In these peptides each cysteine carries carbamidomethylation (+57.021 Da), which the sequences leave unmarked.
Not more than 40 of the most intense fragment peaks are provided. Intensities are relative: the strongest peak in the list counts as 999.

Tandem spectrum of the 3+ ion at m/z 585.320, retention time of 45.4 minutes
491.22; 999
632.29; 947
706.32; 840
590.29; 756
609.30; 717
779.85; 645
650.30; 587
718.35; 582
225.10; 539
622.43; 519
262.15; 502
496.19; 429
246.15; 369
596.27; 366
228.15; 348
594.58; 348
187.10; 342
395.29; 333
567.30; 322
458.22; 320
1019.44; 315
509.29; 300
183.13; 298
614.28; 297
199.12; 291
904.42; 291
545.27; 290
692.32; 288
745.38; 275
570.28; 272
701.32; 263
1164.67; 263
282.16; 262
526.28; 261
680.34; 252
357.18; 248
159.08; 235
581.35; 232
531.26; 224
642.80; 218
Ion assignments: 262.15 y(2) +SR, 491.22 y(4) +ND, 590.29 y(5) +V, 718.35 y(6) +Q, 904.42 y(8) +GE, 1019.44 y(9) +D, 622.43 b(6), 1164.67 b(11), 701.32 y(6)-NH3, 357.18 int(EQV)
Sequences that fit:
  KVPIALLDGEQVNDSR: strong
Modifications: none | Formula: C75H128N22O26 | Backbone bonds with an ion: 7 of 15 | Protein: Glutathione S-transferase, N-terminal domain-containing protein (TGME49_249630, S8EVR1) | Residues: 249-264 | Measured neutral mass: 1752.938 Da | Order taken from the database: K1-L6, G9-E10, N13-D14, S15-R16

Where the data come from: Sample: Toxoplasma gondii ME49. Sample details: extract: streptavidin enrichment of biotinylated proteins, in-gel tryptic digest. Proteins were cut into peptides with trypsin.